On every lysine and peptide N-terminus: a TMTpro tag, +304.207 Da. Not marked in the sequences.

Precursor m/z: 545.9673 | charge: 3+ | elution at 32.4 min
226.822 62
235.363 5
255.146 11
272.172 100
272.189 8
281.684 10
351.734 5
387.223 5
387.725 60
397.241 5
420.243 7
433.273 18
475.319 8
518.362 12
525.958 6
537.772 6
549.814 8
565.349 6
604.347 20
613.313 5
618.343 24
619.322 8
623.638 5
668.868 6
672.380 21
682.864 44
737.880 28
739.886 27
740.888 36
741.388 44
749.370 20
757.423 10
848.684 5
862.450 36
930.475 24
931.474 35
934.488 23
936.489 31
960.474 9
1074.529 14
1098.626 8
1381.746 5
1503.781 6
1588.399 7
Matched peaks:
- 272.172: y2
- 387.725: b4^2+
- 682.864: b9^2+
- 862.450: y7
- 618.343: b8^2+
- 749.370: y6
- 1074.529: y9
- 255.146: y2-NH3
- 757.423: b4-NH3
- 281.684: b2^2+
- 549.814: b7^2+
- 1098.626: b7
- 537.772: y9^2+
Best hit: TRPDLPNHEPR
ID confidence: high, 99%
Mods: only the fixed ones | Formula: C64[13C]7H115N21[15N]2O21 | Mass error: -0.8 ppm | Intensity explained: 42% | Cleavages seen: 6 of 10 | Neutral mass: 1634.880 Da

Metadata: Protein cleavage by trypsin. Instrument for these spectra: Orbitrap Fusion Lumos.